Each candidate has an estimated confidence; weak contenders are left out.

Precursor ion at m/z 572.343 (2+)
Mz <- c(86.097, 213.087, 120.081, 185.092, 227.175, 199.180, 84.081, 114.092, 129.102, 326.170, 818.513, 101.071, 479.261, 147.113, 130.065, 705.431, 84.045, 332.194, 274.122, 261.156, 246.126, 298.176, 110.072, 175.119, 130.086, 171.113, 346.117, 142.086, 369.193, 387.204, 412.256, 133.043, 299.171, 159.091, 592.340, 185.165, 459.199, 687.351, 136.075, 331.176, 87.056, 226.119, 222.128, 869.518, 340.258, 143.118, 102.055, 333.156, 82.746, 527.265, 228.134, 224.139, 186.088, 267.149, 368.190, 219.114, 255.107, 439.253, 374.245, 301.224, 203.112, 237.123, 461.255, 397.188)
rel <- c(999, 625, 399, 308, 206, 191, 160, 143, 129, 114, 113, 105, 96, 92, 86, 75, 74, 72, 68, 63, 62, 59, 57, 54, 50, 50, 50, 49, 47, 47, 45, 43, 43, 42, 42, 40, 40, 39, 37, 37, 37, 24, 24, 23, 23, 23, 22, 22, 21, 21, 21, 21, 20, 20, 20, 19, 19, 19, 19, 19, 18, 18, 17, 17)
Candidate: [Delta:H(2)C(2)]-DAIILIFANK
How sure: fairly confident, 85%
Alternative assignments: none of these [doubtful, 15%]
Mods: an acetaldehyde adduct on the N-terminus
Theoretical neutral mass: 1142.6699 Da
Residues the ladder does not order: D1-A2
Assigned peaks:
ion	m/z
imm. K-NH3	84.081
imm. L/I	86.097
imm. N	87.056
imm. F	120.081
y1-H2O	129.102
y1-NH3	130.086
y1	147.113
a2	185.092
int. AN	186.088
int. II-CO	199.180
b2	213.087
int. FA	219.114
int. II	227.175
y2	261.156
a3	298.176
b3	326.170
y3	332.194
int. FAN	333.156
int. IIL	340.258
int. LIF	374.245
b4	439.253
y4	479.261
y5	592.340
y6	705.431
y7	818.513

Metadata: The sample was sourced from Taeniopygia guttata. Conditions of this sample: run type: fraction series; extract: RIPA buffer protein extract, SDS-PAGE in-gel tryptic digest. Digested with trypsin. Instrument used: Q Exactive. Fragmentation used: HCD.